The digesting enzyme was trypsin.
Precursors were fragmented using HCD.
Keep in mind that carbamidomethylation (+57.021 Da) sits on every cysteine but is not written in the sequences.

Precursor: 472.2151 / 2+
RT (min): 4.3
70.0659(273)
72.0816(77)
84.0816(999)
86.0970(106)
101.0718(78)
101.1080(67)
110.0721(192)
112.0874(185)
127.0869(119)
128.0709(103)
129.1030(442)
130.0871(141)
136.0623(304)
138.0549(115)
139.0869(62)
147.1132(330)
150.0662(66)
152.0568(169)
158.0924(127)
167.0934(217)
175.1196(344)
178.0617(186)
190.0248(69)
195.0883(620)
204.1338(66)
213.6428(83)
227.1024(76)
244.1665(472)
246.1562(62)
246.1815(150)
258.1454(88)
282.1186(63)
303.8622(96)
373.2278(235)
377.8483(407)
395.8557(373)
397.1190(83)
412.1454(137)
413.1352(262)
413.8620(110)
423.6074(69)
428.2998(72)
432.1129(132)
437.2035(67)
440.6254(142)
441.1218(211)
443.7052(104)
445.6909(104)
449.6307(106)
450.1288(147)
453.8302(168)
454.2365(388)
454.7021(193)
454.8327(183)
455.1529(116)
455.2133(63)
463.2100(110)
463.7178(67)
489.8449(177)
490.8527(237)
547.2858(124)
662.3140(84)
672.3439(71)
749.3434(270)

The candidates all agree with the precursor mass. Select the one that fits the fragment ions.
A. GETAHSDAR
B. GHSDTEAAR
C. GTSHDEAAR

B

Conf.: high, 99%
Annotation: 110.0721 is imm H, 112.0874 is imm R-NH3, 158.0924 is y1-NH3+, 167.0934 is a2+, 175.1196 is y1+, 195.0883 is b2+, 246.1562 is y2+, 282.1186 is b3+, 443.7052 is y8++, 463.2100 is prec-H2O++, 547.2858 is y5+, 662.3140 is y6+, 749.3434 is y7+